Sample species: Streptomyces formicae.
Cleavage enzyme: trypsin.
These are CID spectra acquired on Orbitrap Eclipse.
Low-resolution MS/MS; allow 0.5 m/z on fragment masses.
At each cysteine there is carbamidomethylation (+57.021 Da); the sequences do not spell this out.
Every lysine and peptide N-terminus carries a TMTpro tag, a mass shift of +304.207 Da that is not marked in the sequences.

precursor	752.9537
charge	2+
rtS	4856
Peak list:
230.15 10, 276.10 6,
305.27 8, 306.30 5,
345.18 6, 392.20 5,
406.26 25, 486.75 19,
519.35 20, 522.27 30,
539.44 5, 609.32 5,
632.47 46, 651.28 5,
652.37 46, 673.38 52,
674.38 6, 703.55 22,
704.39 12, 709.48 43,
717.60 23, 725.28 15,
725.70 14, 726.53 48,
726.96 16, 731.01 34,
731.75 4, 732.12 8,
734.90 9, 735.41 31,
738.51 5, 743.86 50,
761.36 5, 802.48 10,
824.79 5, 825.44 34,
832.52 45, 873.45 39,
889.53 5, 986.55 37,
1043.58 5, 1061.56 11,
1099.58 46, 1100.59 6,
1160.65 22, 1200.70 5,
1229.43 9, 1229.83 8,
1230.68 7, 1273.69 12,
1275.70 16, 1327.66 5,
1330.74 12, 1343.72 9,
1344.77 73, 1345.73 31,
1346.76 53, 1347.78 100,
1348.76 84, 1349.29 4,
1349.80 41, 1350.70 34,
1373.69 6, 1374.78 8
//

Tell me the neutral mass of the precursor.
1503.893 Da. Working: subtract the proton mass 1.00728 from the m/z, then multiply by 2.

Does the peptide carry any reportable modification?
No reportable modification.

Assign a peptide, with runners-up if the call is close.
TLLAEGTAVLGR [confident]

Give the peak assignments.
{"673.38": "y7", "743.86": "precursor-H2O^2", "1099.58": "y11", "632.47": "b3", "832.52": "b5", "873.45": "y9", "986.55": "y10", "406.26": "b1", "703.55": "b4", "1160.65": "b9", "519.35": "b2", "704.39": "b4 13C", "1330.74": "b11", "1273.69": "b10", "1061.56": "b8", "802.48": "y8", "674.38": "y7 13C", "1100.59": "y11 13C", "345.18": "y3", "1043.58": "b8-H2O", "889.53": "b6"}

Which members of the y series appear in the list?
y3, y7, y8, y9, y10 and y11.